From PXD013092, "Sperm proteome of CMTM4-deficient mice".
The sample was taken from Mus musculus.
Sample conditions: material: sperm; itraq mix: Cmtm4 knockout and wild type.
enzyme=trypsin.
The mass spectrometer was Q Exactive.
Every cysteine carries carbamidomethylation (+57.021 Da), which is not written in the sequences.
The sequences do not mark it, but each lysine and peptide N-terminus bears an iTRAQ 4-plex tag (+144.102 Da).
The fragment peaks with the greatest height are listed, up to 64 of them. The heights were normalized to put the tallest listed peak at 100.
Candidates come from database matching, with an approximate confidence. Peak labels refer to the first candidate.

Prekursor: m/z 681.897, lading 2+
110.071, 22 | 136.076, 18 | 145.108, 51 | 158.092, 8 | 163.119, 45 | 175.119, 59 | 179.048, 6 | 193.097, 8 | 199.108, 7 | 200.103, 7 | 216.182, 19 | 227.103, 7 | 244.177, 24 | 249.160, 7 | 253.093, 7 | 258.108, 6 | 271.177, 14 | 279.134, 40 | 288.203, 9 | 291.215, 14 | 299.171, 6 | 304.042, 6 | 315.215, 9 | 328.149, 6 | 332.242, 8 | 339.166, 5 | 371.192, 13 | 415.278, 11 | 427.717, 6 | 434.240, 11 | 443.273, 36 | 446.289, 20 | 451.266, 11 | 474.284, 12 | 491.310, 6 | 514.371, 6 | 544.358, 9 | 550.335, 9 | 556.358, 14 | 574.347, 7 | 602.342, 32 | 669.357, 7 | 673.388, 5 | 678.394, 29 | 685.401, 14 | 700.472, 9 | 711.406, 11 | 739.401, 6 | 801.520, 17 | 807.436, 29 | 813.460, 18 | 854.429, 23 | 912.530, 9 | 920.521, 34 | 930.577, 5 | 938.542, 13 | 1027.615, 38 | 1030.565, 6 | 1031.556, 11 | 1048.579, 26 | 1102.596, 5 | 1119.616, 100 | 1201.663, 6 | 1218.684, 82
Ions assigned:
- 175.119: y1 +R
- 288.203: y2 +I
- 451.266: y3 +Y
- 550.335: y4 +V
- 678.394: y5 +Q
- 807.436: y6 +E
- 920.521: y7 +L
- 1048.579: y8 +Q
- 1119.616: y9 +A
- 244.177: b1 +V
- 315.215: b2 +A
- 443.273: b3 +Q
- 556.358: b4 +L
- 685.401: b5 +E
- 813.460: b6 +Q
- 912.530: b7 +V
- 158.092: y1-NH3
- 271.177: y2-NH3
- 434.240: y3-NH3
- 1030.565: y8-H2O
- 1031.556: y8-NH3
- 1102.596: y9-NH3
- 216.182: a1
- 415.278: a3
- 673.388: prec-NH3^2
- 200.103: int(AQ)
- 258.108: int(EQ)
- 371.192: int(QLE)
- 136.076: Imm-Y
- 145.108: whole tag
Hits:
- VAQLEQVYIR (very strong, 99%)
Molecular formula: C59[13C]3H103N16[15N]O17; Intensity explained: 55%; Backbone bonds with an ion: 9 of 9; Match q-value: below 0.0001; Species: Mus musculus; Precursor neutral mass: 1361.779 Da